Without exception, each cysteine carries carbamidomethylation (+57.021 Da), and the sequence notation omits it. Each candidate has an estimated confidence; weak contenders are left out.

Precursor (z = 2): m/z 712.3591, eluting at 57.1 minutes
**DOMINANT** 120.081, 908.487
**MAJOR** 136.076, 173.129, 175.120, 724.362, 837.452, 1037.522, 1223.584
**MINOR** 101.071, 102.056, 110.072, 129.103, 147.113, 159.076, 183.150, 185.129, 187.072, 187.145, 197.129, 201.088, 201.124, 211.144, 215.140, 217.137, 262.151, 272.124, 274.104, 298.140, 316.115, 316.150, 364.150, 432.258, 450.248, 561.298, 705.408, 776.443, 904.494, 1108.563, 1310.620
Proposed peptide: ISDAEALYEAVSR (0.99)
Modified residues: none | Chemical formula: C61H98N16O23 | Calculated monoisotopic mass: 1422.6991 Da | Precursor error: +3.2 ppm | Share of listed intensity explained: 64% | Bond coverage: 11 of 12 | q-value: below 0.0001 | Precursor neutral mass: 1422.704 Da
Fragment annotation: 908.487: y8, 724.362: y6, 136.076: imm(Y), 173.129: a2, 175.120: y1, 837.452: y7, 1037.522: y9, 1223.584: y11, 1310.620: y12, 201.124: b2, 432.258: y4, 1108.563: y10, 201.088: internal AE, 561.298: y5, 274.104: internal SDA, 316.150: b3, 298.140: b3-H2O, 187.072: internal DA, 364.150: internal YEA, 262.151: y2, 316.115: internal DAE, 185.129: internal AL, 159.076: internal DA-CO, 272.124: internal AEA, 102.056: imm(E)
Looks chimeric with: ITINDGQTHPVDSSDM[Oxidation]AFQAAAIGAFR, 4+, precursor 713.10. Ions: 215.140: b2, 450.248: y4, 705.408: y7, 776.443: y8, 904.494: y9

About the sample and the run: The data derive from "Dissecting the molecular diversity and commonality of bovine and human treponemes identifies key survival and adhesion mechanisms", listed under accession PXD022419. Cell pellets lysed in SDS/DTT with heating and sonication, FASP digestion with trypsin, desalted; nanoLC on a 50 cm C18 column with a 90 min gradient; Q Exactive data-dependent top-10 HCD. Experimental condition: material: cell pellet. Proteins were digested with trypsin. What were the spectra measured on? Q Exactive.